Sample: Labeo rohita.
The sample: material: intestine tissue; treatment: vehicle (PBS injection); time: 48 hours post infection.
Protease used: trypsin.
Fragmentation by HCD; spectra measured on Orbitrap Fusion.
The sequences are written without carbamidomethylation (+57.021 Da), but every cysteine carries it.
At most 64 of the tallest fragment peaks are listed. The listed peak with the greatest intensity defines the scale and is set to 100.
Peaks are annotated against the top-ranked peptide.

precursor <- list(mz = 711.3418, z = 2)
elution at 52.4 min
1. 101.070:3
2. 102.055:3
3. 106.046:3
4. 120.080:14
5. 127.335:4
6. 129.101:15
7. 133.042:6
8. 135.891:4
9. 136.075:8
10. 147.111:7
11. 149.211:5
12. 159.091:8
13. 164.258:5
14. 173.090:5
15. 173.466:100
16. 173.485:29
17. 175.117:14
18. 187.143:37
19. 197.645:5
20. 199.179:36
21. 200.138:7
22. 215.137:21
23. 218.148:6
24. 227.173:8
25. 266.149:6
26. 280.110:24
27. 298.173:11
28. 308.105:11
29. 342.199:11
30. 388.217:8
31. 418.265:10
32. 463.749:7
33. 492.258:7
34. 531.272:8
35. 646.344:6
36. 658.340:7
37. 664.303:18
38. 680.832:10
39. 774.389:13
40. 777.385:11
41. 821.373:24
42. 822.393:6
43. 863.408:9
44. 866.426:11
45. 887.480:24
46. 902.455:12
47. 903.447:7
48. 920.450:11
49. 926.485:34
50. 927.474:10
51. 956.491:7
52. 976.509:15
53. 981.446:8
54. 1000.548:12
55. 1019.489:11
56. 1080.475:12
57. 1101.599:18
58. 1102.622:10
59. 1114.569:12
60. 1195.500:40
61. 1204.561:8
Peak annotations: 147.11 = y1 +K, 218.15 = y2 +A, 418.27 = y4 +SI, 821.37 = y7 +NCE, 920.45 = y8 +V, 1080.48 = y9 +C, 1195.50 = y10 +D, 227.17 = b2 +LL, 342.20 = b3 +D, 129.10 = y1-H2O, 200.14 = y2-H2O, 199.18 = a2, 102.06 = imm E, 133.04 = imm C(cam)
First choice: LLDCVNCESIAK
Reliability: 0.99
Mods: only the fixed ones
Elemental formula: C58H100N16O21S2
Calculated mass: 1420.6690 Da
Precursor mass error: +0.0 ppm
Explained intensity: 24%
Backbone bonds with an ion: 7 of 11
Looks chimeric with: FAGGANQISEAMAR (2+, m/z 711.84): 175.12 = y1, 664.30 = y6, 777.39 = y7, 1019.49 = y9, 1204.56 = y12